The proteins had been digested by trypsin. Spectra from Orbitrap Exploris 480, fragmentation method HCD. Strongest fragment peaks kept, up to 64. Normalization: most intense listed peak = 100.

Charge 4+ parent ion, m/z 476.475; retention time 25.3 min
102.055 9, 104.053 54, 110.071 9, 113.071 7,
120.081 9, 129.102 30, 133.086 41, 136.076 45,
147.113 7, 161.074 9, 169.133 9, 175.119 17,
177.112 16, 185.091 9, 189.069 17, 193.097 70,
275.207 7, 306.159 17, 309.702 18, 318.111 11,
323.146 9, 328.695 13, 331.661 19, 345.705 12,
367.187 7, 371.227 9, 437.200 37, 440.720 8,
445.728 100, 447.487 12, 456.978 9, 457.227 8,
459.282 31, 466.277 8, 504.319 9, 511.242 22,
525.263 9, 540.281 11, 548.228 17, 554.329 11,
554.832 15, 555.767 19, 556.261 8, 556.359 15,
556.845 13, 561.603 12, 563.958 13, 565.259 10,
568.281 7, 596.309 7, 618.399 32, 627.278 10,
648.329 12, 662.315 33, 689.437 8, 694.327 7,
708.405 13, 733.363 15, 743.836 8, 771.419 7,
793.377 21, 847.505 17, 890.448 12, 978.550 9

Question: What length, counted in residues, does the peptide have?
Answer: It contains 16 residues.

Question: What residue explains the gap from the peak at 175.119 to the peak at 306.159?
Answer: Gap: 131.040 | Match: methionine (M) | Residue mass: 131.040

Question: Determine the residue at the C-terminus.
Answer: That is arginine (R).

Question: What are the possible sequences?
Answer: GYPVDRLHGDMPQMMR
Posterior probability: 99%

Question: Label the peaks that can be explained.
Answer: M immonium 104.053 | H immonium 110.071 | Y immonium 136.076 | y1 175.119 | a2 193.097 | y2 306.159 | y5-17^2 323.146 | y5^2 331.661 | y3 437.200 | y4-17 548.228 | b10^2 555.767 | y14^3 561.603 | y4 565.259 | y5 662.315 | y12^2 743.836 | y13^2 793.377
Probably co-isolated: MGMEMGTAPFVKK, 3+, precursor 476.24. Ions: y1 147.113 | b2 189.069 | y2 275.207 | y5 618.399 | y6 689.437 | y8 847.505 | y9 978.550